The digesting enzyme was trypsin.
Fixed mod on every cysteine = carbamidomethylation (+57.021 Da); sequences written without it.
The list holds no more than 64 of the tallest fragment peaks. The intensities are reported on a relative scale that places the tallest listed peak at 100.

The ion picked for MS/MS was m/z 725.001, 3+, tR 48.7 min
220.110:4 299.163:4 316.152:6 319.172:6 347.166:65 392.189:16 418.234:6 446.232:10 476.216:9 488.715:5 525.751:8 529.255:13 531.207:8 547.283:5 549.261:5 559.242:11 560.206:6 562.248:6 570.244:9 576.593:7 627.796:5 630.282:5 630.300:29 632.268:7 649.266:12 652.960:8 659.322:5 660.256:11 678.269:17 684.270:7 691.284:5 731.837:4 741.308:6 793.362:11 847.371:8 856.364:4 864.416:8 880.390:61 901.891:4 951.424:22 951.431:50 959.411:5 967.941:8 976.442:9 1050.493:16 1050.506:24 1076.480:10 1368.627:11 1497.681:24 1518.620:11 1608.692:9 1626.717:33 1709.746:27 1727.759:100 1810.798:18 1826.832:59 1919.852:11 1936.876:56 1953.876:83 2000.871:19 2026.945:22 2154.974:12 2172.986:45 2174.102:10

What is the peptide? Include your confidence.
1) FAQVTEENGFVASYTHMGGK | 0.99

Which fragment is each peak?
392.19 y4; 529.26 y5; 630.30 y6; 793.36 y7; 880.39 y8; 951.43 y9; 476.22 y9²⁺; 1050.51 y10; 525.75 y10²⁺; 627.80 y12²⁺; 1368.63 y13; 1497.68 y14; 1626.72 y15; 1727.76 y16; 1826.83 y17; 347.17 b3; 446.23 b4; 547.28 b5; 976.44 b9; 1608.69 y15-H2O; 1709.75 y16-H2O; 1936.88 y18-H2O; 959.41 b9-NH3; 319.17 a3; 2172.99 parent

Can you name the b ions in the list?
b3, b4, b5 and b9.

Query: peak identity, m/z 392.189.
You are looking at y4 at m/z 392.189, which corresponds to the last 4 residues (MGGK), charge 1+.

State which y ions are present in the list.
y4, y5, y6, y7, y8, y9, y10, y12, y13, y14, y15, y16 and y17.

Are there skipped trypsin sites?
No site was missed.